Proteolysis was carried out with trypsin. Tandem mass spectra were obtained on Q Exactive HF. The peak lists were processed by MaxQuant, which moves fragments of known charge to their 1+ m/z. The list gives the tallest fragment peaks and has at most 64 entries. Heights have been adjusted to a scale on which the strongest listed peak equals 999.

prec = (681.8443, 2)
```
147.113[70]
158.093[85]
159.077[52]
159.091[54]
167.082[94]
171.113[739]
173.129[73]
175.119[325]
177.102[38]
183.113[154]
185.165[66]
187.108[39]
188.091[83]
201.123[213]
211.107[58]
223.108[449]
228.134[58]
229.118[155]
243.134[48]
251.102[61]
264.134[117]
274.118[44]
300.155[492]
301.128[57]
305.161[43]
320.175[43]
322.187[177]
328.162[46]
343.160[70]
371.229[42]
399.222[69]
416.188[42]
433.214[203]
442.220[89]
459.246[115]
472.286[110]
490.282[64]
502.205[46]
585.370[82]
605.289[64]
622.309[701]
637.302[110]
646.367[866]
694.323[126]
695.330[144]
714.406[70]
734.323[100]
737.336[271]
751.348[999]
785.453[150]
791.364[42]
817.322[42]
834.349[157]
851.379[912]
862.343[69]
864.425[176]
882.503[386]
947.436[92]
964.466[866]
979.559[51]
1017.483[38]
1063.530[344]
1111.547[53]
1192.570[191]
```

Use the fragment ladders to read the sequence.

Precursor m/z = 681.8443, charge = 2+, neutral mass = 1361.674 Da.

Here is the y series, read from the C-terminus and starting from water plus a proton (19.018):
y1 175.119: +156.101 = R
y2 322.187: +147.068 = F
y3 459.246: +137.059 = H
y4 622.309: +163.063 = Y
y5 737.336: +115.027 = D
y6 851.379: +114.043 = N
y7 964.466: +113.087 = L/I
y8 1063.530: +99.064 = V
y9 1192.570: +129.040 = E
Remainder from the last y ion to MH+: 170.11 = a gap, perhaps A + V, or G + L/I

b ions, from the N-terminus, starting at a proton (1.007):
b2 171.113: +170.106 = a gap, perhaps A + V, or G + L/I
b3 300.155: +129.042 = E
b4 399.222: +99.067 = V

That gives {170.106}EVLNDYHFR; these steps do not settle the rest. L stands for leucine or isoleucine, which have the same mass.

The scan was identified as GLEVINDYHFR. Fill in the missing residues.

The gap of 170.106 is GL, calculated 170.106.
Its calculated mass is 1361.673 Da, and the precursor gives 1361.674.

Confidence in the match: 99%
Identified fragments: y_1 175.12, y_2 322.19, y_3 459.25, y_4 622.31, y_5 737.34, y_6 851.38, y_7 964.47, y_8 1063.53, y_9 1192.57, b_2 171.11, b_3 300.16, b_4 399.22, y_1-17 158.09, y_2-17 305.16, y_3-17 442.22, y_4-17 605.29, y_6-17 834.35, y_7-17 947.44, a_4 371.23, int EV-28 201.12, int EV-18 211.11, int IN 228.13, int EV 229.12, int LE 243.13, int YH 301.13, int IND 343.16